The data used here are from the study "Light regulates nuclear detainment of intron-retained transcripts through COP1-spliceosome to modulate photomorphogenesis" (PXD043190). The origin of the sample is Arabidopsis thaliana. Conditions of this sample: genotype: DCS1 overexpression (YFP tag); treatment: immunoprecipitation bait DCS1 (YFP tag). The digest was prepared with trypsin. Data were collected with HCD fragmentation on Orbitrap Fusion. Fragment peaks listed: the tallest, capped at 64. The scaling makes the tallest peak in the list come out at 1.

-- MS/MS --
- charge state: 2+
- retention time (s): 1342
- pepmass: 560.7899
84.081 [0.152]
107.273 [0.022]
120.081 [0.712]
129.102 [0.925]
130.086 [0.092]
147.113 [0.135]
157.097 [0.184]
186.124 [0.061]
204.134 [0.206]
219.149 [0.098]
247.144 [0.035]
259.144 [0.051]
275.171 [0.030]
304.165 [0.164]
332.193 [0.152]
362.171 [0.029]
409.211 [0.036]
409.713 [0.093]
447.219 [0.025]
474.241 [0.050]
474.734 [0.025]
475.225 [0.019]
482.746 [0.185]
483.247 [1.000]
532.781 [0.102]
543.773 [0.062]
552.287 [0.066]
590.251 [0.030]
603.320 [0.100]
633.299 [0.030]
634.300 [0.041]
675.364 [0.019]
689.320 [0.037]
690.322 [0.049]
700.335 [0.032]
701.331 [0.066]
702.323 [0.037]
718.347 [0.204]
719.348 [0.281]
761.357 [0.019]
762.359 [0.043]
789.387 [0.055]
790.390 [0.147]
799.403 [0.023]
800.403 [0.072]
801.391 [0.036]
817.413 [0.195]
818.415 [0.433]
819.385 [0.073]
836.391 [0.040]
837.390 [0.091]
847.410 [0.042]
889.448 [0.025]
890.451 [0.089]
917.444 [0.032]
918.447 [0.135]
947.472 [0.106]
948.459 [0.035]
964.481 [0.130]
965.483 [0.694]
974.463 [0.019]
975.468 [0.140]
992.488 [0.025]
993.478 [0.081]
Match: GVFVDRDGAGK
Estimated confidence: secure
Intensity explained: 48% | Observed mass: 1119.565 Da | Cleavage: one end was not made by the enzyme | Stretches of unproven order: G1-V2
Interpreted peaks: y1 +K at 147.11, y2 +G at 204.13, y3 +A at 275.17, y4 +G at 332.19, y5 +D at 447.22, y6 +R at 603.32, y7 +D at 718.35, y8 +V at 817.41, y8^2 at 409.21, y9 +F at 964.48, y9^2 at 482.75, b2 +GV at 157.10, b3 +F at 304.17, b7 at 789.39, b9 +GA at 917.44, b10 +G at 974.46, y1-17 at 130.09, y2-18 at 186.12, y7-18 at 700.34, y8-18 at 799.40, a2 at 129.10, a9 at 889.45, int VF-28 at 219.15, int VF at 247.14, int FVD at 362.17, immonium K-17 at 84.08, immonium F at 120.08